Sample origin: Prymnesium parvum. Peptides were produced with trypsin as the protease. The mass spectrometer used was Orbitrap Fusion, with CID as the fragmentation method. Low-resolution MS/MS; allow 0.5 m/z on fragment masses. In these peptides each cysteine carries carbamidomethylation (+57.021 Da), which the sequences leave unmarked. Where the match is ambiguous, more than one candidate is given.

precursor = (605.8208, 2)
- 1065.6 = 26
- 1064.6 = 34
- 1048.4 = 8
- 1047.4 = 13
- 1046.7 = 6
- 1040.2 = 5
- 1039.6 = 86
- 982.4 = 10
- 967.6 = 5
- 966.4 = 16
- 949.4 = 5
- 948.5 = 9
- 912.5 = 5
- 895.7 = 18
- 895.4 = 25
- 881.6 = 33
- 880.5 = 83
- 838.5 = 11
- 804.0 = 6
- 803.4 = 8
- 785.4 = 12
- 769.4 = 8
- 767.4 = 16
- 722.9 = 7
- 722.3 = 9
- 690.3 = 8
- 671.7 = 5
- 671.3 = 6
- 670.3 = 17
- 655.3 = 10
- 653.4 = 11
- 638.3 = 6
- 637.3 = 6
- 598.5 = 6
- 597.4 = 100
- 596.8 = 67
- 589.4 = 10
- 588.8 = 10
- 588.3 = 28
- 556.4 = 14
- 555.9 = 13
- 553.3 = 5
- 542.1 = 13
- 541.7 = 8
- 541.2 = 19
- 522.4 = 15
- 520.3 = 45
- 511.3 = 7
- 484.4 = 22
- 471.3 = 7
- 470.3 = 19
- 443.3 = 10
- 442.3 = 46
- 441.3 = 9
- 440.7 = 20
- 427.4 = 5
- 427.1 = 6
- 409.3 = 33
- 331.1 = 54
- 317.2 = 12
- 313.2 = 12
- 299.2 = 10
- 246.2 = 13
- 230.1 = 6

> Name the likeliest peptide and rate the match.
GADSPLNNPVVK - 0.99

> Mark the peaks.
[(246.2, "y2"), (313.2, "b4-H2O"), (331.1, "b4"), (440.7, "y8^2"), (442.3, "y4"), (443.3, "y4 13C"), (484.4, "y9^2"), (541.2, "b6"), (556.4, "y5"), (596.8, "precursor-H2O^2"), (637.3, "b7-H2O"), (638.3, "b7-NH3"), (655.3, "b7"), (670.3, "y6"), (671.3, "y6 13C"), (769.4, "b8"), (880.5, "y8"), (881.6, "y8 13C"), (948.5, "b10-NH3"), (949.4, "b10-NH3 13C"), (1046.7, "b11-H2O"), (1047.4, "b11-NH3"), (1048.4, "b11-NH3 13C"), (1064.6, "b11")]

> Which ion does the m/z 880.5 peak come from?
The ion y8 gives the peak at m/z 880.5; it corresponds to the last 8 residues (PLNNPVVK), charge 1+.

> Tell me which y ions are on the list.
y2, y4, y5, y6, y8 and y9.